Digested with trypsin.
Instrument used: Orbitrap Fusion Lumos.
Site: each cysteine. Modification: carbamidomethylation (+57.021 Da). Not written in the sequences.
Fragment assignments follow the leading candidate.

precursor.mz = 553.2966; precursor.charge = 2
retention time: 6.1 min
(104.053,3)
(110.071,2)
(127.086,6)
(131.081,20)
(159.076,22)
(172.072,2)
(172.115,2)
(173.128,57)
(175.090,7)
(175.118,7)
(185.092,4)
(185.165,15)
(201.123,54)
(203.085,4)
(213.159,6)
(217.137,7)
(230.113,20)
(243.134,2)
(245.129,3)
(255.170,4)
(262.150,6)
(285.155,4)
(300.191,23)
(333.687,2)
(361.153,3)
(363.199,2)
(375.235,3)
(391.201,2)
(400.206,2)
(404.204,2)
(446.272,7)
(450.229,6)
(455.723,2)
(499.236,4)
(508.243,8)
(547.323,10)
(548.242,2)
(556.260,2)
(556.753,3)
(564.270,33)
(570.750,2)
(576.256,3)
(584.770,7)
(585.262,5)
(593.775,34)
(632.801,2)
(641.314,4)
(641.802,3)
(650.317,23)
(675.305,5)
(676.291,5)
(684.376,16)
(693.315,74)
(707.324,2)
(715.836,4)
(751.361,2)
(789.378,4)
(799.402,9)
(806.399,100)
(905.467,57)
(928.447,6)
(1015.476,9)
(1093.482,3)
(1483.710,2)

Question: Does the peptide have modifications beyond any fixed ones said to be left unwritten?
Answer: None to report.

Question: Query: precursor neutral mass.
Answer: 1104.579 Da, where the mass equals 2 times (m/z − 1.00728).

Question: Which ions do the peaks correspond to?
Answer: 175.118 y(1)+ +R, 707.324 y(5)+, 806.399 y(6)+ +V, 905.467 y(7)+ +V, 201.123 b(2)+ +TV, 300.191 b(3)+ +V, 789.378 y(6)-NH3+, 173.128 a(2)+, 185.165 VL-CO internal, 213.159 VL internal

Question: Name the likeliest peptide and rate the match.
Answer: {"TVVVCCVLR": "85%"}
Probable co-eluting peptide: SAAMLGNSEDHTALSR/3 at m/z 553.93, with 159.076 b(2)+, 230.113 b(3)+, 262.150 y(2)+, 361.153 b(4)+, 375.235 y(3)+, 446.272 y(4)+, 684.376 y(6)+, 799.402 y(7)+, 928.447 y(8)+, 1015.476 y(9)+